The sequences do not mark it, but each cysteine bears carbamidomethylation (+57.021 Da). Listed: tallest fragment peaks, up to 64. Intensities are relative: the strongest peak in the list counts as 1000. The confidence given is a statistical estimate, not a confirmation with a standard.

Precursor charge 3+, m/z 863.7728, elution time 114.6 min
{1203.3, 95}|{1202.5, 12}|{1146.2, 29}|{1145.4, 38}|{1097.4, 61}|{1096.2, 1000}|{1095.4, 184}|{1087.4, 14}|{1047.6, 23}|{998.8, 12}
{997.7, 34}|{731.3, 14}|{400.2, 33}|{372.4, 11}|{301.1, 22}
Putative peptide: NADVPVSSPDYLKDLVNALNTSKE (90%)
PTMs: none | Calculated mass: 2588.2970 Da | Precursor neutral mass: 2588.297 Da | Residues the ladder does not order: N1-D3, P5-Y11, L12-E24
Peak labels:
301.1  b3
400.2  b4
1095.4  y20^2
1145.4  b11
1146.2  b11+i

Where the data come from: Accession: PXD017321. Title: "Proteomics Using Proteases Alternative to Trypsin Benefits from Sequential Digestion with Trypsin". The origin of the sample is Schizosaccharomyces pombe OY26. Sample conditions: strain: oy26; material: whole cell lysate; extract: in-gel digest with GluC. Protease for the digest: Glu-C. Peptides were fragmented with CID and the spectra were recorded on LTQ Orbitrap Elite. Fragment tolerance: 0.5 m/z.